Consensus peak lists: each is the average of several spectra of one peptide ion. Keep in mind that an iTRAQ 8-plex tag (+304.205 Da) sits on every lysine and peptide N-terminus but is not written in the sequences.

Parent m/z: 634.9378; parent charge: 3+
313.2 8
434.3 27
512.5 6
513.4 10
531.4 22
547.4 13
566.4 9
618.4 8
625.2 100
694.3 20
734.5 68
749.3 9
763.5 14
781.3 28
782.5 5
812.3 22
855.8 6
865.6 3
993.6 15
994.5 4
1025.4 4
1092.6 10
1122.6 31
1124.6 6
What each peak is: y6 694.3; y7 781.3; y9 1025.4; y9(2+) 513.4; b1 434.3; b4 749.3; b6 993.6; b7 1122.6; b10(2+) 734.5; b12-H2O(2+) 812.3; b13-H2O(2+) 855.8; b6 M+1 994.5
Assignment: EAEDEDESEESSSR
ID confidence: 90%
Modifications: only the fixed ones
Theoretical neutral mass: 1901.7917 Da
Matched intensity: 54%
Bonds covered: 7 of 13
Protein: Metacaspase-4 (AMC4, O64517)
Location: 159-172
Organism: Arabidopsis thaliana
Order not fixed by the main ion series: A2-D4, S11-R14

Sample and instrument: Sample species: Arabidopsis thaliana. Dissociation method: CID. Fragment m/z values are accurate only to about 0.5.